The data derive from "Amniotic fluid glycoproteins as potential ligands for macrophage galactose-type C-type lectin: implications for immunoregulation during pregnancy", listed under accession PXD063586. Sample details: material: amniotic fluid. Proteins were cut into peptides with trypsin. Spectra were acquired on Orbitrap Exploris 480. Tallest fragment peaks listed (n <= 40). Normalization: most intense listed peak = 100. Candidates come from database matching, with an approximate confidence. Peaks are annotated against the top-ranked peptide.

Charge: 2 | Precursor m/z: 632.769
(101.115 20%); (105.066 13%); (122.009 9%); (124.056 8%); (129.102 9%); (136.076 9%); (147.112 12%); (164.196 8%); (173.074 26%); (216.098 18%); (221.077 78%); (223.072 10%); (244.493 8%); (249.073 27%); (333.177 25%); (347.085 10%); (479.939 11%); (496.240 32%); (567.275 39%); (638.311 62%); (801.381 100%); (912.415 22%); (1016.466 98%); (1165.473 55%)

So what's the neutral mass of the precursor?
Neutral mass = 2 × (m/z − 1.00728) = 1263.523 Da.

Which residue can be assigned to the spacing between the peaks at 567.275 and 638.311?
The gap amounts to 71.036; the matching residue is alanine (A) at residue mass 71.037.

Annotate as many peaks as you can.
147.112 → y1+
333.177 → y3+
496.240 → y4+
567.275 → y5+
638.311 → y6+
801.381 → y7+
1016.466 → y9+
1165.473 → y10+
249.073 → b2+
129.102 → y1-H2O+
912.415 → y8-NH3+
221.077 → a2+
216.098 → int. SQ
136.076 → imm. Y

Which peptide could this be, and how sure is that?
VC[Methylthio]SQYAAYGEK
ID confidence: near certain, 99%